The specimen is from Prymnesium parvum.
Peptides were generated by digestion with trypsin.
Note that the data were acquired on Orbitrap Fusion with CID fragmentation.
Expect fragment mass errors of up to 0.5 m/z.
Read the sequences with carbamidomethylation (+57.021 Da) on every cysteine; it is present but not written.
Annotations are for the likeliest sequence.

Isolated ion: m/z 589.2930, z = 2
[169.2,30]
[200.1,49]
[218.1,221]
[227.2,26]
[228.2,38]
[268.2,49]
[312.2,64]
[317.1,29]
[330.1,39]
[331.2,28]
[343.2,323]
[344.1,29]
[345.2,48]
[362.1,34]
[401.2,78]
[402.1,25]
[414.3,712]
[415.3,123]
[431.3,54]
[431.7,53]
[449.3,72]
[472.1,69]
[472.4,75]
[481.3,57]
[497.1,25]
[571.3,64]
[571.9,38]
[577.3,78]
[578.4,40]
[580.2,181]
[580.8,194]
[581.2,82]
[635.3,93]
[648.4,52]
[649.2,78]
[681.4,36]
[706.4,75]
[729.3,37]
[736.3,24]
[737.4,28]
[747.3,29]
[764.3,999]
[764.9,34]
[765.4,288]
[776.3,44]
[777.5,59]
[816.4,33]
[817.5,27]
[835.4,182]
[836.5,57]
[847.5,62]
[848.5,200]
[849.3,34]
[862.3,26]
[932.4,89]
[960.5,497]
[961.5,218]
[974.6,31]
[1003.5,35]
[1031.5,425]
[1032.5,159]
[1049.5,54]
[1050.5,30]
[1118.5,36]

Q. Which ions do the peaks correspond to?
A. y2+ = 218.1, y3+ = 317.1, y4+ = 414.3, y6+ = 706.4, y7+ = 835.4, b2+ = 228.2, b3+ = 343.2, b5+ = 635.3, b6+ = 764.3, b8+ = 960.5, b9+ = 1031.5, b6-NH3+ = 747.3, y8-H2O+ or a8+ = 932.4, precursor-H2O++ = 580.2, y4+ iso1 = 415.3, y7+ iso1 = 836.5, b8+ iso1 = 961.5, b9+ iso1 = 1032.5

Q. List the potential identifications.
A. RADEYEPVAK
Confidence: 0.99
Also possible: none

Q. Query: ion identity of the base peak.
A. The peak at m/z 764.3 is assigned to b6+, which represents the first 6 residues (RADEYE), charge 1+.

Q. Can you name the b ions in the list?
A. b2, b3, b5, b6, b8 and b9.

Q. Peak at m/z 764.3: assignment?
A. At m/z 764.3: b6+, corresponding to the first 6 residues (RADEYE), charge 1+.

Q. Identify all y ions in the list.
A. y2, y3, y4, y6 and y7.